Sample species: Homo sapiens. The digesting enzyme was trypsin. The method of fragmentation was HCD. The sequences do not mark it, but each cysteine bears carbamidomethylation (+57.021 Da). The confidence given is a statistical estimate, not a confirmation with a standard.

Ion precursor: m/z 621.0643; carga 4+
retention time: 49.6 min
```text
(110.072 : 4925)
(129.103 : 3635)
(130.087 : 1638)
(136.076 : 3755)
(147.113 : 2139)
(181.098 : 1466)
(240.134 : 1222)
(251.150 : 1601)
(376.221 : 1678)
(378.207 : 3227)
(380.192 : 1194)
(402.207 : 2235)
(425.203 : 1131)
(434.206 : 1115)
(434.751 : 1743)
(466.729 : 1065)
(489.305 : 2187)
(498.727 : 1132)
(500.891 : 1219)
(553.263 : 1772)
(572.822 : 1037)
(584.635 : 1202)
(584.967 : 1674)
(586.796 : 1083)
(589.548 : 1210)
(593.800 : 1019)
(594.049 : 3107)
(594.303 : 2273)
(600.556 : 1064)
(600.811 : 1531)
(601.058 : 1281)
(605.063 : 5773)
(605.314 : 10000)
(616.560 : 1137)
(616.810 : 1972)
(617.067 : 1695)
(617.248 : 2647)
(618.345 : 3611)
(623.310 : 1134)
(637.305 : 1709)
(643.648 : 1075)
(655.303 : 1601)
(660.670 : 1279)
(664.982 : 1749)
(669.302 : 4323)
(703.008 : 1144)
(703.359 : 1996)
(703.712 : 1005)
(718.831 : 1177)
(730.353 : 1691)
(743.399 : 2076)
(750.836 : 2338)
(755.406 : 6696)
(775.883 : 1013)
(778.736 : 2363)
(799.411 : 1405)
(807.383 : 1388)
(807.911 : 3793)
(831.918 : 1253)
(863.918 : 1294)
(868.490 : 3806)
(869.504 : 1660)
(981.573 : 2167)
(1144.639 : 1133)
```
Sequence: M(ox)PEKDLHEGFHYIIHELTQK
Confidence: confident
Alternatives: nothing close
Chemical formula: C112H169N29O33S
Bonds covered: 13 of 19
Protein match: Serpin A12 (SERPINA12, Q8IW75)
Neutral mass: 2480.228 Da
Residues whose order the peaks leave open: P2-K4, D5-L6, G9-H11, T18-Q19
Fragment ions: 110.072 = imm H | 129.103 = y1-H2O | 130.087 = y1-NH3 | 136.076 = imm Y | 147.113 = y1 | 181.098 = b2-CH4SO | 251.150 = int LH | 376.221 = y3 | 378.207 = y6++ | 380.192 = int LHE | 425.203 = b7-H2O++ | 434.206 = b7++ | 434.751 = y7++ | 489.305 = y4 | 498.727 = b8++ | 500.891 = b12+++ | 553.263 = b5-CH4SO | 572.822 = y9++ | 584.635 = y14+++ | 584.967 = y14+++ isotope | 605.063 = p-CH4SO++++ | 605.314 = p-CH4SO++++ isotope | 616.560 = p-H2O++++ | 616.810 = p-NH3++++ | 617.067 = p-NH3++++ isotope | 618.345 = y5 | 660.670 = y16+++ | 664.982 = b16+++ | 669.302 = b11++ | 730.353 = b6 | 743.399 = y12++ | 750.836 = b12++ | 755.406 = y6 | 778.736 = y19+++ | 799.411 = y13-NH3++ | 807.383 = b13++ | 807.911 = y13++ | 863.918 = b14++ | 868.490 = y7 | 981.573 = y8 | 1144.639 = y9